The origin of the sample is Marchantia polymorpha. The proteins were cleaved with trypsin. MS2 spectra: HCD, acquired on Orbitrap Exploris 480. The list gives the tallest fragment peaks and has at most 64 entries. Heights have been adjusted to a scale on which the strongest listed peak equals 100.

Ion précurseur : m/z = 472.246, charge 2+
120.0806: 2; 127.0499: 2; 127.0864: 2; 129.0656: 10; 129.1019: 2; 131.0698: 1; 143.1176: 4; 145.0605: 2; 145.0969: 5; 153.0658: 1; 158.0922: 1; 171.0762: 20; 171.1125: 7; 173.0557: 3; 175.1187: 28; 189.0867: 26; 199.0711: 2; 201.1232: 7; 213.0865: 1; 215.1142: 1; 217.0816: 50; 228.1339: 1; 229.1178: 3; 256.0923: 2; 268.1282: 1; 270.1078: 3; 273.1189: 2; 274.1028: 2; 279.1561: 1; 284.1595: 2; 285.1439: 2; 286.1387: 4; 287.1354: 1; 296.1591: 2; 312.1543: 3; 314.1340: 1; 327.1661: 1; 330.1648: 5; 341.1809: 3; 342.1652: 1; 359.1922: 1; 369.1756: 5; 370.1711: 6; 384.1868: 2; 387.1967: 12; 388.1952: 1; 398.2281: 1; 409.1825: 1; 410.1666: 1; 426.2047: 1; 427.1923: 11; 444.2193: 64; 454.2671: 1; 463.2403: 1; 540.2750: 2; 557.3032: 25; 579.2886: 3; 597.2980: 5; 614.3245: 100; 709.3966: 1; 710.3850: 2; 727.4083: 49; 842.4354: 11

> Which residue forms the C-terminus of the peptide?
Arginine (R).

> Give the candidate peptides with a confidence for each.
TDLGLGPDR (99%)

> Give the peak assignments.
175.1187: y1, 387.1967: y3, 444.2193: y4, 279.1561: y5^2+, 614.3245: y6, 727.4083: y7, 842.4354: y8, 217.0816: b2, 330.1648: b3, 158.0922: y1-NH3, 273.1189: y2-NH3, 370.1711: y3-NH3, 426.2047: y4-H2O, 427.1923: y4-NH3, 540.2750: y5-NH3, 597.2980: y6-NH3, 709.3966: y7-H2O, 710.3850: y7-NH3, 199.0711: b2-H2O, 312.1543: b3-H2O, 369.1756: b4-H2O, 189.0867: a2, 463.2403: parent-H2O^2+, 143.1176: LG-CO internal, 171.1125: LG internal, 201.1232: DL-CO internal, 213.0865: PD internal, 228.1339: GLG internal, 229.1178: DL internal, 270.1078: GPD internal, 286.1387: DLG internal

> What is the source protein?
COR domain-containing protein (Mp_1g27080, A0AAF6AUR5), residues 1366 to 1374.

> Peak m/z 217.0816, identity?
m/z 217.0816 is b2: the first 2 residues (TD), charge 1+.